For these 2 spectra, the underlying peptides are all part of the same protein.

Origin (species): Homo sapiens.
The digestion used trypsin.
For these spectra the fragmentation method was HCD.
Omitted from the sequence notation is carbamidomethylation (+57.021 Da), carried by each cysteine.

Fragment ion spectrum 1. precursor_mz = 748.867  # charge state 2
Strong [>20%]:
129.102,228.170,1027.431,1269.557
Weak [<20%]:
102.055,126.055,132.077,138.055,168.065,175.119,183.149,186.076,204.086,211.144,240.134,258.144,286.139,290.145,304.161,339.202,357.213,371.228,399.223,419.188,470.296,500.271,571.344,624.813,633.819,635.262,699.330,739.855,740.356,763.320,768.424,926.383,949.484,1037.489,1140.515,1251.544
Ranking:
  VKELTYQSEEDR	0.99
Fragment annotation: 175.12 is y1, 290.15 is y2, 419.19 is y3, 635.26 is y5, 763.32 is y6, 926.38 is y7, 1027.43 is y8, 1140.52 is y9, 1269.56 is y10, 699.33 is y11^2, 228.17 is b2, 357.21 is b3, 470.30 is b4, 571.34 is b5, 1251.54 is y10-H2O, 211.14 is b2-NH3, 339.20 is b3-H2O, 739.86 is prec-H2O^2, 740.36 is prec-NH3^2, 240.13 is internal-KE-H2O, 258.14 is internal-KE, 371.23 is internal-KEL, 102.06 is immonium E

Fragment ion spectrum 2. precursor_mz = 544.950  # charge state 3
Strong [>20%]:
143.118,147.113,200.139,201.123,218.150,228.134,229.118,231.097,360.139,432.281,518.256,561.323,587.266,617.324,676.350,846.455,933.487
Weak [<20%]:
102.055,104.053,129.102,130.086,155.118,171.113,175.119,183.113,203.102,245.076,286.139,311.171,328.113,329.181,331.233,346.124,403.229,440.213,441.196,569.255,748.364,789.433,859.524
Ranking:
  NLTEELSGLDETIAK	0.99
Fragment annotation: 147.11 is y1, 218.15 is y2, 331.23 is y3, 432.28 is y4, 561.32 is y5, 676.35 is y6, 789.43 is y7, 846.46 is y8, 933.49 is y9, 228.13 is b2, 329.18 is b3, 587.27 is b5, 129.10 is y1-H2O, 130.09 is y1-NH3, 201.12 is y2-NH3, 311.17 is b3-H2O, 440.21 is b4-H2O, 441.20 is b4-NH3, 569.26 is b5-H2O, 200.14 is a2, 143.12 is internal-GL-CO, 171.11 is internal-GL, 203.10 is internal-TE-CO, 229.12 is internal-LD, 231.10 is internal-TE, 245.08 is internal-DE, 286.14 is internal-GLD, 328.11 is internal-DET-H2O, 346.12 is internal-DET, 360.14 is internal-TEE, 102.06 is immonium E

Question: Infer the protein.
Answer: Myosin-3 (MYH3, P11055).